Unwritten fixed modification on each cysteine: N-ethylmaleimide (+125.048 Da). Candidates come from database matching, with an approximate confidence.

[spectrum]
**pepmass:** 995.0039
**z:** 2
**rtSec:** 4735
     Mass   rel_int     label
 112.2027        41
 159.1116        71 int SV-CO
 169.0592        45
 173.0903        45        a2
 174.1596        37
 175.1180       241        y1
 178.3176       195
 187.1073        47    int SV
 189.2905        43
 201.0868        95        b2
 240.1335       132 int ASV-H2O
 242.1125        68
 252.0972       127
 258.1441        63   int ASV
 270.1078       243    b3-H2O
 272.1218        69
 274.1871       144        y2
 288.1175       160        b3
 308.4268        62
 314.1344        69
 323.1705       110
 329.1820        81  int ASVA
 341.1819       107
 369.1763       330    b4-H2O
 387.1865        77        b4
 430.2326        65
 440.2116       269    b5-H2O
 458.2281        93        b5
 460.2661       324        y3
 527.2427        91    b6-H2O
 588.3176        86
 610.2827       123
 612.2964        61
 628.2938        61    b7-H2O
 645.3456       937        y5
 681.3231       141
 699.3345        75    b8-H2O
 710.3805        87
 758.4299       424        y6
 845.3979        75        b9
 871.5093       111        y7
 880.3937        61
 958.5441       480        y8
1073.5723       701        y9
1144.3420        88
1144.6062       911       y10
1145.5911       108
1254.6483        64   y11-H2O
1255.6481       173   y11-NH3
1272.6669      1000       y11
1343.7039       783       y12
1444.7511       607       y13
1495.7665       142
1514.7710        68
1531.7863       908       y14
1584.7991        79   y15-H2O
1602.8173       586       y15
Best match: EASVASTAQADSLIGQWVR
Conf.: almost certain, 99%
Close rivals: none
Modifications: none; Molecular formula: C85H137N25O30; Theoretical neutral mass: 1987.9963 Da; Precursor mass error: -1.5 ppm; Bonds covered: 16 of 18; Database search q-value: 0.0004; Neutral mass: 1987.993 Da; Order not shown by the fragments: E1-A2, G15-Q16

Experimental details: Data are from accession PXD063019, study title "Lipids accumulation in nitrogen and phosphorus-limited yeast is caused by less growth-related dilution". The study covers Yarrowia lipolytica and Rhodotorula toruloides. Experimental condition: strain: IFO0880; material: cells; method: label-free data-dependent acquisition, Orbitrap Fusion Lumos. The digesting enzyme was trypsin. Method used for fragmentation: HCD.